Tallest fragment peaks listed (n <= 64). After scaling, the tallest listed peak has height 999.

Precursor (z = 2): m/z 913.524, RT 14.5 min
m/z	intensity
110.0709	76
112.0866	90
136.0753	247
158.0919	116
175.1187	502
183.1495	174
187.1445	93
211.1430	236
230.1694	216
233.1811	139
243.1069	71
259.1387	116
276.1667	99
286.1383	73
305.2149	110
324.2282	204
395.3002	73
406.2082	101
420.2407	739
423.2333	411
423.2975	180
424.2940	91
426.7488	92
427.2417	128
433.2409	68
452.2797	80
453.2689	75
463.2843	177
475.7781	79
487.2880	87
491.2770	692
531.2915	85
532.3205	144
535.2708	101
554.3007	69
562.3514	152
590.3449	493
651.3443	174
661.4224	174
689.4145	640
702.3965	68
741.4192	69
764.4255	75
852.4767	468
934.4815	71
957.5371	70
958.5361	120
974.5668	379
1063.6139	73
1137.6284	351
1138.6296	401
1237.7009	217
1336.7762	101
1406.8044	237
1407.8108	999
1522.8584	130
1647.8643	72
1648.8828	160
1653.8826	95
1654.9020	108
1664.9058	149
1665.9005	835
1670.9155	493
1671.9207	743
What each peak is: [(175.1187, "y1 +R"), (276.1667, "y2 +T"), (423.2333, "y3 +F"), (651.3443, "y5 +VE"), (764.4255, "y6 +L"), (974.5668, "y8 +PI"), (1137.6284, "y9 +Y"), (1406.8044, "y12 +AVV"), (420.2407, "b1 +(tmtpro)-D"), (491.2770, "b2 +A"), (590.3449, "b3 +V"), (689.4145, "b4 +V"), (852.4767, "b5 +Y"), (158.0919, "y1-17"), (259.1387, "y2-17"), (406.2082, "y3-17"), (957.5371, "y8-17"), (463.2843, "a2"), (562.3514, "a3"), (661.4224, "a4"), (183.1495, "internal PI-28"), (211.1430, "internal PI"), (324.2282, "internal PIL"), (423.2975, "internal PILV"), (433.2409, "internal AVVY"), (487.2880, "internal YPIL"), (112.0866, "immonium R-17"), (136.0753, "immonium Y"), (305.2149, "tag ion"), (1138.6296, "y9+i")]
Candidates:
#1 (tmtpro)-DAVVYPILVEFTR (99%)
Modifications: a TMTpro tag on the N-terminus | Formula: C80[13C]7H137N17[15N]2O23 | Monoisotopic mass: 1825.0310 Da | Intensity explained: 56% | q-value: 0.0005 | Protein's organism: Homo sapiens | Neutral mass: 1825.033 Da | Stretches of unproven order: P6-I7, V9-E10

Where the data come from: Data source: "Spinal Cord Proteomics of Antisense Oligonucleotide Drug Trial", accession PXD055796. This one is from Homo sapiens. The sample: run type: fraction series; material: spinal cord tissue; extract: high-pH reversed-phase peptide fraction; fraction: 06. Enzyme: trypsin. Acquisition: HCD on Orbitrap Astral.